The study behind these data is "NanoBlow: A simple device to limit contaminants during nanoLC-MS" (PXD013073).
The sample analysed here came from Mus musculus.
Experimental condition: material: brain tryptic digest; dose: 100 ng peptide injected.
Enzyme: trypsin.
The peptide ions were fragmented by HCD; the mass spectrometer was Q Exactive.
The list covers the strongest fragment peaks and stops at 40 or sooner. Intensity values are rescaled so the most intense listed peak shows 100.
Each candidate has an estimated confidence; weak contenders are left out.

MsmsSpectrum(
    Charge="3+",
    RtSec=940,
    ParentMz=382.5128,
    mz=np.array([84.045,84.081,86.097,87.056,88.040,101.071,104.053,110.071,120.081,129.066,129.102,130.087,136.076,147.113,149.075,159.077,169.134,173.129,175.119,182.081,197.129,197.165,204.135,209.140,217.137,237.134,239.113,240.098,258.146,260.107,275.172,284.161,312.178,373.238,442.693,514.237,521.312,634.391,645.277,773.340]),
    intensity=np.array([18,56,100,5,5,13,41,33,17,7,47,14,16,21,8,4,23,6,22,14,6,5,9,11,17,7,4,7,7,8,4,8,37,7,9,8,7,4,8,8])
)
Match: IMQQMSDHR
Assignment confidence: confident
Mods: none | Explained intensity: 49% | Bonds covered: 5 of 8 | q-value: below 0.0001 | Protein match: N(G),N(G)-dimethylarginine dimethylaminohydrolase 1 (Ddah1, Q9CWS0) | Residues: 200-208 | Species: Mus musculus | Neutral mass: 1144.517 Da | Order taken from the database: I1-Q3, S6-D7
Assignments:
175.119 → y1+ +R
312.178 → y2+ +H
514.237 → y4+ +SD
645.277 → y5+ +M
773.340 → y6+ +Q
217.137 → a2+
260.107 → int. MQ
84.045 → imm Q-NH3
86.097 → imm L/I
88.040 → imm D
101.071 → imm Q
104.053 → imm M
110.071 → imm H